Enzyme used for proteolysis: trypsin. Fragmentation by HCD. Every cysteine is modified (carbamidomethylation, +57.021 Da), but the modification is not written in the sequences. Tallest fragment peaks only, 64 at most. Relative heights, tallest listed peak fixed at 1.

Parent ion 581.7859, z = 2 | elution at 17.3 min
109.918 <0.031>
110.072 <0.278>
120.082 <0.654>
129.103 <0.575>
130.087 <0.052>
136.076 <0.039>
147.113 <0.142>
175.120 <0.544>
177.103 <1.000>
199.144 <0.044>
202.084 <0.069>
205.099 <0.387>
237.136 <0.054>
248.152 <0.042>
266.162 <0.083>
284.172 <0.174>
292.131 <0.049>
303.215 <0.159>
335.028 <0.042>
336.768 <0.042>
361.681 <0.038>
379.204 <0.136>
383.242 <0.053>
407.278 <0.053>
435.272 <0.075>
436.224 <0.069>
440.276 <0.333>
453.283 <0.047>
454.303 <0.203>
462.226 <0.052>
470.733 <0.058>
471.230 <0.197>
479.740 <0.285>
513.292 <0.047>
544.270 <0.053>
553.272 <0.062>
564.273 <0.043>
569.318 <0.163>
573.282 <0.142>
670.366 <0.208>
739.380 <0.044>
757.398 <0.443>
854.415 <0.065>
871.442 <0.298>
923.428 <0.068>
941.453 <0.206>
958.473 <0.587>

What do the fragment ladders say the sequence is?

The 2+ precursor ion, m/z 581.7859, has neutral mass 1161.557 Da.

Series: y; read from: C-terminus; start: water plus a proton (19.018):
y1 175.120: +156.102 = R
y2 303.215: +128.095 = K
y3 440.276: +137.061 = H
y4 569.318: +129.042 = E
y5 670.366: +101.048 = T
y6 757.398: +87.032 = S
y7 871.442: +114.044 = N
y8 958.473: +87.031 = S
End of the y ladder to MH+: 204.09 = a gap that may be F + G (this step gives no order)

b series (read from the N-terminus; start 1.007, a proton):
b2 205.099: +204.092 = a gap that may be F + G (this step gives no order)
b3 292.131: +87.032 = S

These steps get as far as [204.092 Da]SNSTEHKR, leaving the gaps open.

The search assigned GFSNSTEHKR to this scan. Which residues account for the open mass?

204.092 = GF (calculated 204.090)
The peptide's calculated mass is 1161.553 Da.

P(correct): 99%
Identified fragments: a2 177.103 | immonium F 120.082 | y8 958.473 | y1 175.120 | y6 757.398 | b2 205.099 | y3 440.276 | y7 871.442 | y8++ 479.740 | immonium H 110.072 | y5 670.366 | y8-NH3 941.453 | y8-NH3++ 471.230 | y4 569.318 | y2 303.215 | y6++ 379.204 | internal HK 266.162 | internal SN 202.084 | y7++ 436.224 | y7-NH3 854.415 | y9++ 553.272 | y8-H2O++ 470.733 | y9-H2O++ 544.270 | b3 292.131